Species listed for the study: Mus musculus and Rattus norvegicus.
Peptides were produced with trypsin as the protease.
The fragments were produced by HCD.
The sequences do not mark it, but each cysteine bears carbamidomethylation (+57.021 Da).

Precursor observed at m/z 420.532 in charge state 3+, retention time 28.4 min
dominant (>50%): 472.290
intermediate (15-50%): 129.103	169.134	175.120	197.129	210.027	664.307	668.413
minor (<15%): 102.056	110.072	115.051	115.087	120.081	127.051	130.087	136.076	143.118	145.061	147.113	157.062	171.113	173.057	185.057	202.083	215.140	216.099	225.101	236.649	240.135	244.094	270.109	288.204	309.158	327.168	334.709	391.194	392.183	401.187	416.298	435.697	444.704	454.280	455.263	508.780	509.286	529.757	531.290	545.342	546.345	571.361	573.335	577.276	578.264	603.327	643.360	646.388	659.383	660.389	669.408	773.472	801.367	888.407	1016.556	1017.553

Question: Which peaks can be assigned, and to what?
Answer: {"102.06": "Imm-E", "110.07": "Imm-H", "175.12": "y1", "185.06": "b2-NH3", "202.08": "b2", "391.19": "y3", "392.18": "y6-H2O^2", "401.19": "y6^2", "435.70": "y7-H2O^2", "444.70": "y7^2", "529.76": "y9^2", "577.28": "y4", "664.31": "y5", "801.37": "y6", "888.41": "y7"}

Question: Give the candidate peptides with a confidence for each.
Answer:
#1 SNGLSHSWSER 99%
Probably mixed in: GDPVPTVR, charge 2, m/z 420.73; its peaks: b2 173.06, b3 270.11, y4 472.29, y5 571.36, y6 668.41